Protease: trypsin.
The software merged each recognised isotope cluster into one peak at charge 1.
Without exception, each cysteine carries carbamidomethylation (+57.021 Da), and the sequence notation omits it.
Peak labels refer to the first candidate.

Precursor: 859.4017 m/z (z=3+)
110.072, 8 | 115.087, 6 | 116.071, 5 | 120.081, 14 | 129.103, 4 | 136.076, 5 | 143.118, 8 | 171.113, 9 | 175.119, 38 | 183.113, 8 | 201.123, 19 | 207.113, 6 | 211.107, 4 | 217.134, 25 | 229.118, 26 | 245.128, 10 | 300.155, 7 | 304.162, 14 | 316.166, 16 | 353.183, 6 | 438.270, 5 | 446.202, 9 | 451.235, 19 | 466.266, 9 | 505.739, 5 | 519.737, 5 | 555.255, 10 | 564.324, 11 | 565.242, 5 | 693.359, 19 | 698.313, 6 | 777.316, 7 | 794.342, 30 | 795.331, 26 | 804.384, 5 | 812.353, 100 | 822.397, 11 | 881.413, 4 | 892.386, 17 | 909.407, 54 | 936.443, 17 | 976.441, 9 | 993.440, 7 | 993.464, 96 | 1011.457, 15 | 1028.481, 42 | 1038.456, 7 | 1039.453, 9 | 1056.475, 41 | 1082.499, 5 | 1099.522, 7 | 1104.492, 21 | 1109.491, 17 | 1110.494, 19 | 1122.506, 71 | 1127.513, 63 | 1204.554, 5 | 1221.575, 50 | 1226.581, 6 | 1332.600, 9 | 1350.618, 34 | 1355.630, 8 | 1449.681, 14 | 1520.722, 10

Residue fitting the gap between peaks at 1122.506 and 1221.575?
Difference 99.069, in line with valine (V) (residue mass 99.068).

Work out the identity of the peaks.
175.119 y1 +R, 304.162 y2 +E, 451.235 y3 +F, 693.359 y5 +EL, 822.397 y6 +E, 936.443 y7 +N, 993.464 y8 +G, 1122.506 y9 +E, 1221.575 y10 +V, 1350.618 y11 +E, 1449.681 y12 +V, 1520.722 y13 +A, 698.313 b6, 812.353 b7 +N, 909.407 b8 +P, 1056.475 b9 +F, 1127.513 b10 +A, 1226.581 b11 +V, 1355.630 b12 +E, 804.384 y6-H2O, 976.441 y8-NH3, 1104.492 y9-H2O, 1204.554 y10-NH3, 1332.600 y11-H2O, 794.342 b7-H2O, 795.331 b7-NH3, 892.386 b8-NH3, 446.202 b8-H2O^2, 1038.456 b9-H2O, 1039.453 b9-NH3, 519.737 b9-H2O^2, 1110.494 b10-NH3, 555.255 b10-H2O^2, 881.413 a8, 1028.481 a9, 1099.522 a10, 143.118 int(AV-CO), 171.113 int(AV), 201.123 int(VE-CO), 211.107 int(VE-H2O), 217.134 int(PF-CO), 229.118 int(VE), 245.128 int(PF), 300.155 int(AVE), 316.166 int(PFA), 110.072 imm. H, 120.081 imm. F

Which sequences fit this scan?
QTHTETNPFAVEVEGNEELFER
Probability correct: 0.99

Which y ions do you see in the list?
y1, y2, y3, y5, y6, y7, y8, y9, y10, y11, y12 and y13.

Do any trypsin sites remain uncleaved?
Zero.

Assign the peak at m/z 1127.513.
Peak m/z 1127.513 -> b10: the first 10 residues (QTHTETNPFA), charge 1+.